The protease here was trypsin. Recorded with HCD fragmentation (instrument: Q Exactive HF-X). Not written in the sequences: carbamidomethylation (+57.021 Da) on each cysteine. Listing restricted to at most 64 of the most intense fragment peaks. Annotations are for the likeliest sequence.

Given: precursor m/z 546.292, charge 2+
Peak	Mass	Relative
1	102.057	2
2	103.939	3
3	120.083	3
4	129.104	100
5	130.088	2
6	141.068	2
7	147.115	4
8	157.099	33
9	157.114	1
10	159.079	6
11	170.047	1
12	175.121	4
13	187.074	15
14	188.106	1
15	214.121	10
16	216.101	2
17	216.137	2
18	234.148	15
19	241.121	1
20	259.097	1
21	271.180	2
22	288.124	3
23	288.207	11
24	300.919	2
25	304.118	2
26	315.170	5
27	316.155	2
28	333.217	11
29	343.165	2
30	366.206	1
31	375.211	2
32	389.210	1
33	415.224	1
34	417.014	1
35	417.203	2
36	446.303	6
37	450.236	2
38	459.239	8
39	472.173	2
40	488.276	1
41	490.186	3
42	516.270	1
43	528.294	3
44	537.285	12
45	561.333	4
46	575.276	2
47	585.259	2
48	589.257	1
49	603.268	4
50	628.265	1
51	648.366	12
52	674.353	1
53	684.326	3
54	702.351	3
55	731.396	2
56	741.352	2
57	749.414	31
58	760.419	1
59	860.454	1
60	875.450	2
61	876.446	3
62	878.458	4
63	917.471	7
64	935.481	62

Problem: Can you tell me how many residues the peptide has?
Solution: The peptide has 11 residues.

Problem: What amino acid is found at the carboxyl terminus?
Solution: K, lysine.

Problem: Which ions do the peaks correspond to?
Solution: a2 129.104, y9 935.481, b2 157.099, y7 749.414, y2 234.148, int. GE 187.074, precursor-H2O 2+ 537.285, y6 648.366, y3 333.217, b3 214.121, y9-H2O 2+ 459.239, y9-H2O 917.471, int. GE-CO 159.079, y4 446.303, a4 315.170, y8 878.458, y1 147.115, y5 561.333, int. GET 288.124, int. TSD 304.118, b4 343.165, int. TSDI 417.203, y2-H2O 216.137, y7 2+ 375.211, y1-NH3 130.088, immonium E 102.057, b8-H2O 741.352, int. SDI 316.155, b7-H2O 628.265, int. SDIV 415.224, y7-H2O 2+ 366.206, y8-H2O 860.454

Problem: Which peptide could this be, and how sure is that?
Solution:
#1 GVGETSDIVSK, confident